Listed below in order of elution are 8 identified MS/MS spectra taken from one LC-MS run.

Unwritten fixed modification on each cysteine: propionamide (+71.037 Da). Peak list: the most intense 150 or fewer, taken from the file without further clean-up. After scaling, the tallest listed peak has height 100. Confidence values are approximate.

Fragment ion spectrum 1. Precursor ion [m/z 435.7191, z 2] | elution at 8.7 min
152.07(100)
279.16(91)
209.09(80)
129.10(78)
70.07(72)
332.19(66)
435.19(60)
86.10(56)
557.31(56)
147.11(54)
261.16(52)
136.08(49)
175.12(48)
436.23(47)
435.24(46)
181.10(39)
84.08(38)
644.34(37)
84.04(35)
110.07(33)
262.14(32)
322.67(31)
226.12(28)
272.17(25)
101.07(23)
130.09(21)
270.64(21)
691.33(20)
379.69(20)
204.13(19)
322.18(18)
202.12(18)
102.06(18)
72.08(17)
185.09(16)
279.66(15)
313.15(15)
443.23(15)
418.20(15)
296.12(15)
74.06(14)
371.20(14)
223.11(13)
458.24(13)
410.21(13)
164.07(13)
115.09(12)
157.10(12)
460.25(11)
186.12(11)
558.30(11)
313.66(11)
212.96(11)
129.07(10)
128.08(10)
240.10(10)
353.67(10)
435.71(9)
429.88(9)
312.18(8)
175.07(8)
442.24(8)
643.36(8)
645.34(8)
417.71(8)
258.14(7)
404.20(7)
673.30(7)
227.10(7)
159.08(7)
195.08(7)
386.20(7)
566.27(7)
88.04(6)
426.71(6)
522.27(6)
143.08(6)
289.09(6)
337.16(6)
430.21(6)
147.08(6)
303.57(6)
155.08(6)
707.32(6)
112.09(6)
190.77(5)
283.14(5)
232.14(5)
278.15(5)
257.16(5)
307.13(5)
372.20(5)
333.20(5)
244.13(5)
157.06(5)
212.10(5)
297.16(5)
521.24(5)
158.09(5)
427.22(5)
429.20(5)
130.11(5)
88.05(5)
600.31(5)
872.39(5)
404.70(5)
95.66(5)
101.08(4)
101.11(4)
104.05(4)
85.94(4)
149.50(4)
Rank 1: EPSPQAGGK [almost certain, 99%]
Chemical formula: C36H59N11O14; Matched intensity: 47%; Residues whose order the peaks leave open: none
Interpreted peaks:
70.07,imm. P
84.04,imm. E-H2O
84.08,imm. K-NH3
101.07,imm. Q
101.11,imm. K
102.06,a_1
129.10,y_1-H2O
130.09,y_1-NH3
130.11,y_1-H2O 13C
147.11,y_1
186.12,y_2-H2O
204.13,y_2
209.09,b_2-H2O
227.10,b_2
244.13,y_3-NH3
261.16,y_3
270.64,y_6-NH3 2+
279.16,y_6 2+
279.66,y_6 2+ 13C
296.12,b_3-H2O
297.16,internal PQA
313.15,internal SPQ
313.66,y_7-H2O 2+
322.67,y_7 2+
332.19,y_4
333.20,y_4 13C
371.20,y_8 2+
410.21,internal PSPQ
426.71,prec-H2O 2+
443.23,y_5-NH3
460.25,y_5
521.24,b_5-H2O
557.31,y_6
644.34,y_7
645.34,y_7 13C

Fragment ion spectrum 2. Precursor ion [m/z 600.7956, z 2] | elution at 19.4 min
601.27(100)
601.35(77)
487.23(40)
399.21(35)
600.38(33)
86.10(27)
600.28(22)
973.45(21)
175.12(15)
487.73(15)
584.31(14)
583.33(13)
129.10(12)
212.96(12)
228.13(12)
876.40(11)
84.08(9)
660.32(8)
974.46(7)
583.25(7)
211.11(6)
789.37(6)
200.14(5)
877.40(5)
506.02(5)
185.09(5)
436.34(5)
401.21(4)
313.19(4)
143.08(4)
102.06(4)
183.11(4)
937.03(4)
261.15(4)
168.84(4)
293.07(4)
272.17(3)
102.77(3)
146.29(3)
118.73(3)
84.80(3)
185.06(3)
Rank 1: INPSEGETTPR [almost certain, 99%]
Chemical formula: C49H81N15O20; Matched intensity: 32%; Residues whose order the peaks leave open: I1-N2, G6-T9
Interpreted peaks:
86.10,imm. L/I
102.06,imm. E
175.12,y_1
185.09,internal PS
200.14,a_2
211.11,b_2-NH3
228.13,b_2
272.17,y_2
487.23,y_9 2+
487.73,y_9 2+ 13C
660.32,y_6
789.37,y_7
876.40,y_8
973.45,y_9
974.46,y_9 13C

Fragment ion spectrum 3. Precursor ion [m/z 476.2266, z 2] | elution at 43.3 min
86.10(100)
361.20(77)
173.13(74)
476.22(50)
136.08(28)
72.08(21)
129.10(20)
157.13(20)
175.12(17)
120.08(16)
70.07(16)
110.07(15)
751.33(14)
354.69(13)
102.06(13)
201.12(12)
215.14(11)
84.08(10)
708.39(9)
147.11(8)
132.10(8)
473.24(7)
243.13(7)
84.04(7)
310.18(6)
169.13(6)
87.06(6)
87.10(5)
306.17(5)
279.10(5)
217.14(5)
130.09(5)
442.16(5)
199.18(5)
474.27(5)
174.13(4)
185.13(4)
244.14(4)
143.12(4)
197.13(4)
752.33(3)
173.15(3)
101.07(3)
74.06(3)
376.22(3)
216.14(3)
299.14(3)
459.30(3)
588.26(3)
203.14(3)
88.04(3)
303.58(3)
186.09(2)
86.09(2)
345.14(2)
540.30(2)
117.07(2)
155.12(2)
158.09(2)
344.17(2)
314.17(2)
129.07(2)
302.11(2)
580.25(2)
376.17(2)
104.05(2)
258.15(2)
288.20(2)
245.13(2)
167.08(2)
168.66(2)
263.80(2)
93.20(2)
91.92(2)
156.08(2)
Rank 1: SIYDYYK [almost certain, 98%]
Chemical formula: C46H62N8O14; Matched intensity: 49%; Residues whose order the peaks leave open: S1-I2
Interpreted peaks:
84.08,imm. K-NH3
86.10,imm. L/I
87.10,imm. L/I 13C
88.04,imm. D
129.10,y_1-H2O
130.09,y_1-NH3
136.08,imm. Y
147.11,y_1
173.13,a_2
174.13,a_2 13C
201.12,b_2
310.18,y_2
376.17,y_5 2+
442.16,internal YDY
473.24,y_3
476.22,prec 2+
588.26,y_4
751.33,y_5
752.33,y_5 13C

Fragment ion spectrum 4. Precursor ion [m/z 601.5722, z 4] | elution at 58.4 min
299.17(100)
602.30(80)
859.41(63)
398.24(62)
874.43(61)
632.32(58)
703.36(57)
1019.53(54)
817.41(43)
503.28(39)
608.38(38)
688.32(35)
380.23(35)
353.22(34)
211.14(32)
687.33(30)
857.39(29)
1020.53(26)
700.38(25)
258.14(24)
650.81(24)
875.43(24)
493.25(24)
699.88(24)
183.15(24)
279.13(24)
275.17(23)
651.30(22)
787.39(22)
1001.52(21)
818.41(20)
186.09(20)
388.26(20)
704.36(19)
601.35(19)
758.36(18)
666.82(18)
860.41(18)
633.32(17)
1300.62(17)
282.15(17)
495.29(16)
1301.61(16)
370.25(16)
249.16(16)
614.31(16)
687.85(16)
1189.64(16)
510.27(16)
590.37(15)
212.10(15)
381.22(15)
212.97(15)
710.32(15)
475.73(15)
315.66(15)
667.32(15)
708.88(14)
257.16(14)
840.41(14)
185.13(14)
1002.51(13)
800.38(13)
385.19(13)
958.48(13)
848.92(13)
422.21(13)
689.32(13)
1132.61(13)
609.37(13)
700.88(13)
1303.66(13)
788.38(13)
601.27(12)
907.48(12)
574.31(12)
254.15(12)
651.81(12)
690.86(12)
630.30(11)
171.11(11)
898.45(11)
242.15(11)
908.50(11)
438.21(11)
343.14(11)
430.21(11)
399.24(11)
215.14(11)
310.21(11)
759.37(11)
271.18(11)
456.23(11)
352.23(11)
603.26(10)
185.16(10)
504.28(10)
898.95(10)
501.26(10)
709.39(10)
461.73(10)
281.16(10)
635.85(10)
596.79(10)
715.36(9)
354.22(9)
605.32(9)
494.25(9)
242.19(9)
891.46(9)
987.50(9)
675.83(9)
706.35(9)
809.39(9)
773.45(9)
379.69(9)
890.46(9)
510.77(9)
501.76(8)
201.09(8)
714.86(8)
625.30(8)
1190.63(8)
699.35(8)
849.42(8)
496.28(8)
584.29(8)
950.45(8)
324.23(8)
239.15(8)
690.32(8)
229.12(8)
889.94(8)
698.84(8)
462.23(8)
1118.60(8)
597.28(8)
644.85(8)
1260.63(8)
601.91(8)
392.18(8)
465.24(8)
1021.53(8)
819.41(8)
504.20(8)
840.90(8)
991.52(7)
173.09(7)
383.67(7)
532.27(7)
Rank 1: QGLVPLVNSVHGSQLGNAEDLQK [almost certain, 99%]
Chemical formula: C103H171N31O35; Matched intensity: 46%; Residues whose order the peaks leave open: Q1-G2, N8-V10, H11-S13, Q22-K23
Interpreted peaks:
171.11,internal GL
173.09,internal AE-CO
183.15,internal PL-CO
186.09,b_2
201.09,internal AE
211.14,internal PL
229.12,internal DL
242.15,internal QL
257.16,y_2-H2O
258.14,y_2-NH3
271.18,a_3
275.17,y_2
281.16,b_3-H2O
282.15,b_3-NH3
299.17,b_3
310.21,internal LVP
370.25,y_3-H2O
380.23,b_4-H2O
381.22,b_4-NH3
388.26,y_3
398.24,b_4
399.24,b_4 13C
438.21,internal NSVH
495.29,b_5
503.28,y_4
504.28,y_4 13C
590.37,b_6-H2O
608.38,b_6
614.31,y_5-H2O
632.32,y_5
633.32,y_5 13C
635.85,b_13-H2O 2+
644.85,b_13 2+
698.84,y_13 2+
699.88,b_14-H2O 2+
700.38,b_14-NH3 2+
700.88,b_14-NH3 2+ 13C
703.36,y_6
704.36,y_6 13C
708.88,b_14 2+
800.38,y_7-NH3
817.41,y_7
818.41,y_7 13C
819.41,y_7 13C2
840.41,y_16-NH3 2+
840.90,y_16-NH3 2+ 13C
848.92,y_16 2+
849.42,y_16 2+ 13C
857.39,y_8-NH3
874.43,y_8
875.43,y_8 13C
889.94,y_17-NH3 2+
898.45,y_17 2+
898.95,y_17 2+ 13C
987.50,y_9

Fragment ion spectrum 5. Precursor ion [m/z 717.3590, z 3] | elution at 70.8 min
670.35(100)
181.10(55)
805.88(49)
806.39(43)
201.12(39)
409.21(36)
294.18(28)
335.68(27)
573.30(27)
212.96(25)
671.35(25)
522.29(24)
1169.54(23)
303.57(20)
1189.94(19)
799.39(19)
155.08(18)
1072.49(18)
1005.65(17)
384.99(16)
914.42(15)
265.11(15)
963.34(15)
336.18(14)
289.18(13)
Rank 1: DLPTIPGVTSPTGDEPPTEAR [highly likely, 90%]
Chemical formula: C92H148N24O35; Matched intensity: 68%; Residues whose order the peaks leave open: D1-I5, P6-S10, T12-G13, P17-R21
Interpreted peaks:
155.08,internal PG
201.12,a_2
335.68,y_6 2+
336.18,y_6 2+ 13C
409.21,b_4-H2O
522.29,b_5-H2O
573.30,y_5
670.35,y_6
671.35,y_6 13C
799.39,y_7
805.88,y_16 2+
806.39,y_16 2+ 13C
914.42,y_8
1072.49,y_10
1169.54,y_11

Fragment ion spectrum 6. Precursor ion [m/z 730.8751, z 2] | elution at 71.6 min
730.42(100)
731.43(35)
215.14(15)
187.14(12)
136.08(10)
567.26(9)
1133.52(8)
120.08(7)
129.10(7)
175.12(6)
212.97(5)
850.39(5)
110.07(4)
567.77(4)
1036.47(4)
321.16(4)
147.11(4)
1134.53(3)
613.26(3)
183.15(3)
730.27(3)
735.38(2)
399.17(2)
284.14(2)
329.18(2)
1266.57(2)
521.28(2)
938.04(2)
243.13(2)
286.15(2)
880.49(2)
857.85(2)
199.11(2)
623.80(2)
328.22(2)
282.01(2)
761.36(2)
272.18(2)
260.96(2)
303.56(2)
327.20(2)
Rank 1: TILPWDVDTVCK [almost certain, 99%]
Chemical formula: C66H105N15O20S; Matched intensity: 31%; Residues whose order the peaks leave open: T1-I2, V7-D8, T9-V10
Interpreted peaks:
129.10,y_1-H2O
147.11,y_1
187.14,a_2
215.14,b_2
284.14,internal PW
321.16,y_2
328.22,b_3
521.28,y_4
567.26,y_9 2+
567.77,y_9 2+ 13C
613.26,internal PWDVD
623.80,y_10 2+
735.38,y_6
850.39,y_7
1036.47,y_8
1133.52,y_9
1134.53,y_9 13C

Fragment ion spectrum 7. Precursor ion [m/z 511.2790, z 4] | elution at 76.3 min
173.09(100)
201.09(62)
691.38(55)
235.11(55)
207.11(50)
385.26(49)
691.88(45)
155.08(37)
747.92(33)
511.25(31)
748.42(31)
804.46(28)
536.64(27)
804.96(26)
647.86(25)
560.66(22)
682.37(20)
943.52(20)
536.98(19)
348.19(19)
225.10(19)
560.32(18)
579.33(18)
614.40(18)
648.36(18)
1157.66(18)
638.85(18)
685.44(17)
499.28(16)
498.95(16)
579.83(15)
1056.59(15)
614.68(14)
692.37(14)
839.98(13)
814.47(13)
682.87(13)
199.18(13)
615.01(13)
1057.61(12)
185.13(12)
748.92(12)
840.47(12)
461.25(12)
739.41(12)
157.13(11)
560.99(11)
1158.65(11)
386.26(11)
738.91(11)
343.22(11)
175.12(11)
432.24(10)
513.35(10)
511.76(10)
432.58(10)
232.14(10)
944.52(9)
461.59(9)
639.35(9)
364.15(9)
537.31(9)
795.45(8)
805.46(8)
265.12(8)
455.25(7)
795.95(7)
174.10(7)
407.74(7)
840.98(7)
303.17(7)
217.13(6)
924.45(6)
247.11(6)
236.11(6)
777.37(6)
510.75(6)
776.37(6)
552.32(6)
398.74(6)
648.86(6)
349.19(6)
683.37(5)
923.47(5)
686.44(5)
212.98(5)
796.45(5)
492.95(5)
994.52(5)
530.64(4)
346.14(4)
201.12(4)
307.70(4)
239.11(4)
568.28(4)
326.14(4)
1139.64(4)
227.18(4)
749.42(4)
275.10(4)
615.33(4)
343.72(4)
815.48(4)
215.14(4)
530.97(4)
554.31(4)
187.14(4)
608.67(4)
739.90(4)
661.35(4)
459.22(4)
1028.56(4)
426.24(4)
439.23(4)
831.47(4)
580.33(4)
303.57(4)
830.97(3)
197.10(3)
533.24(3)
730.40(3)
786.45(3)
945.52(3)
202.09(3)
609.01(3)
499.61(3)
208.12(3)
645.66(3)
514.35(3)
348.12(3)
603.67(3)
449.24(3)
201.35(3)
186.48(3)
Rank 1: AEYALLSHTLEEATKPLR [almost certain, 99%]
Chemical formula: C91H148N24O29; Matched intensity: 83%; Residues whose order the peaks leave open: A1-E2, P16-L17
Interpreted peaks:
157.13,internal AL-CO
173.09,a_2
174.10,a_2 13C
175.12,y_1
185.13,internal AL
187.14,internal TL-CO
197.10,internal SH-CO
199.18,internal LL-CO
201.09,b_2
201.12,internal LS
202.09,b_2 13C
207.11,internal YA-CO
208.12,internal YA-CO 13C
215.14,internal TL
225.10,internal SH
227.18,internal LL
235.11,internal YA
236.11,internal YA 13C
239.11,internal HT
307.70,y_5 2+
326.14,internal SHT
343.22,y_6 2+
343.72,y_6 2+ 13C
346.14,b_3-H2O
348.19,internal YAL
349.19,internal YAL 13C
364.15,b_3
385.26,y_3
386.26,y_3 13C
398.74,y_7-H2O 2+
407.74,y_7 2+
432.24,y_11 3+
432.58,y_11 3+ 13C
439.23,internal LSHT
461.25,y_12 3+
461.59,y_12 3+ 13C
498.95,y_13 3+
499.28,y_13 3+ 13C
499.61,y_13 3+ 13C2
513.35,y_4
514.35,y_4 13C
536.64,y_14 3+
536.98,y_14 3+ 13C
537.31,y_14 3+ 13C2
560.32,y_15 3+
560.66,y_15 3+ 13C
560.99,y_15 3+ 13C2
579.33,y_10 2+
579.83,y_10 2+ 13C
580.33,y_10 2+ 13C2
614.40,y_5
614.68,y_16 3+
615.01,y_16 3+ 13C
638.85,y_11-H2O 2+
639.35,y_11-H2O 2+ 13C
647.86,y_11 2+
648.36,y_11 2+ 13C
648.86,y_11 2+ 13C2
682.37,y_12-H2O 2+
682.87,y_12-H2O 2+ 13C
683.37,y_12-H2O 2+ 13C2
685.44,y_6
686.44,y_6 13C
691.38,y_12 2+
691.88,y_12 2+ 13C
692.37,y_12 2+ 13C2
738.91,y_13-H2O 2+
739.41,y_13-NH3 2+
747.92,y_13 2+
748.42,y_13 2+ 13C
748.92,y_13 2+ 13C2
749.42,y_13 2+ 13C3
795.45,y_14-H2O 2+
795.95,y_14-H2O 2+ 13C
796.45,y_14-H2O 2+ 13C2
804.46,y_14 2+
804.96,y_14 2+ 13C
805.46,y_14 2+ 13C2
814.47,y_7
815.48,y_7 13C
830.97,y_15-H2O 2+
831.47,y_15-H2O 2+ 13C
839.98,y_15 2+
840.47,y_15 2+ 13C
943.52,y_8
944.52,y_8 13C
945.52,y_8 13C2
1056.59,y_9
1139.64,y_10-H2O
1157.66,y_10

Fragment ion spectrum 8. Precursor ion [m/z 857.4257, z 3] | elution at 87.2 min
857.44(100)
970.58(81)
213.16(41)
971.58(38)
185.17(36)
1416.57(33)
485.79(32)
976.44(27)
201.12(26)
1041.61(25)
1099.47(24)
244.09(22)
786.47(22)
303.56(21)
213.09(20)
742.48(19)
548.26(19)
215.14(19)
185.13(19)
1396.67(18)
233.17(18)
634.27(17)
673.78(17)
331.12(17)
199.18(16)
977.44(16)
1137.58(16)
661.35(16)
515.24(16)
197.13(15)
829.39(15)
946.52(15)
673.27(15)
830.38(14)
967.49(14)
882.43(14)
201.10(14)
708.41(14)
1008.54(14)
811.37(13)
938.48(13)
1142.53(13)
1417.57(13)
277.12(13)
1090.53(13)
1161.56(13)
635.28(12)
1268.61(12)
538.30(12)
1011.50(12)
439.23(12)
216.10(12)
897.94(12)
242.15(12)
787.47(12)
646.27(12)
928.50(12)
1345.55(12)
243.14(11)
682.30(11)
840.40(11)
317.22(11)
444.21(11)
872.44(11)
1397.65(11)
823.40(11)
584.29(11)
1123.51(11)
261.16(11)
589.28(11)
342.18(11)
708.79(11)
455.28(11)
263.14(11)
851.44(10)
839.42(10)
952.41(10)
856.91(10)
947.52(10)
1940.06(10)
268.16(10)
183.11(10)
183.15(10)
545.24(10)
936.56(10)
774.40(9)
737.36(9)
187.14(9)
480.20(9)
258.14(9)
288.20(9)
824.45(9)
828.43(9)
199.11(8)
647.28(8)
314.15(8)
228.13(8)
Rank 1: TGGMAFHSYFMDAIAPMLLQQLK [highly likely, 90%]
Chemical formula: C117H180N28O31S3; Matched intensity: 21%; Residues whose order the peaks leave open: T1-G3, M4-F10, M11-D12, P16-M17, L18-K23
Interpreted peaks:
216.10,b_3
342.18,internal PML
485.79,y_8 2+
673.27,b_12 2+
708.79,b_13 2+
742.48,y_6
970.58,y_8
971.58,y_8 13C
1041.61,y_9
1099.47,b_10
1345.55,b_12
1416.57,b_13
1417.57,b_13 13C

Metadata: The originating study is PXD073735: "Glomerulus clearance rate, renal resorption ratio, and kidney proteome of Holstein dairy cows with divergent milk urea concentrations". Organism(s): Bos taurus. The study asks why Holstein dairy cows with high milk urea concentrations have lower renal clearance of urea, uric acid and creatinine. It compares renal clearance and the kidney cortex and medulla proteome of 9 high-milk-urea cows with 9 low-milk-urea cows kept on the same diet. Recorded for this sample: strain: German Holstein; material: kidney cortex and medulla; medium: total mixed ration, 15% crude protein. Protease: trypsin. The mass spectrometer used for acquisition was Q Exactive HF.